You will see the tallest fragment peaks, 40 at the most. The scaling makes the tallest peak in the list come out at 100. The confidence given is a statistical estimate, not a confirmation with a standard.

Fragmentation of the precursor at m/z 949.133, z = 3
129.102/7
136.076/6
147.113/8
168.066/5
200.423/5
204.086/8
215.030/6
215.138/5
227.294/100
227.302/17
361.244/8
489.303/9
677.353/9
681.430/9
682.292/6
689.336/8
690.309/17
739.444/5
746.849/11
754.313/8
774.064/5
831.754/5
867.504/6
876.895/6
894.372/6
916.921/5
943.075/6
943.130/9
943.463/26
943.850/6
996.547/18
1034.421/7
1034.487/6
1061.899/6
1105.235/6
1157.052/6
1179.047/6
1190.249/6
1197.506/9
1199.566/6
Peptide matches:
#1 SAAYERLENTEDIEEVEQHIQTIK (prob. 0.90)
Modifications: none
Theoretical neutral mass: 2844.3777 Da
Bonds covered: 9 of 23
Source protein: Lysosomal cobalamin transport escort protein LMBD1 (LMBRD1, Q9NUN5)
Measured neutral mass: 2844.377 Da
Ions assigned:
ion	m/z
y1-H2O	129.102
imm. Y	136.076
y1	147.113
y3	361.244
y4	489.303
y11++	677.353
b12++	690.309
y6	739.444
b13++	746.849
y7	867.504
b16-NH3++	916.921
prec-H2O+++	943.130
prec-NH3+++	943.463
y8	996.547
b9	1034.487
b20++	1179.047

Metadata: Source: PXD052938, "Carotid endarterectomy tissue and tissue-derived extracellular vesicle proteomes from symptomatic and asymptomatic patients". The biological material was derived from Homo sapiens. Cleaved with trypsin. The measurements used Orbitrap Exploris 480 as the mass spectrometer and HCD for fragmentation.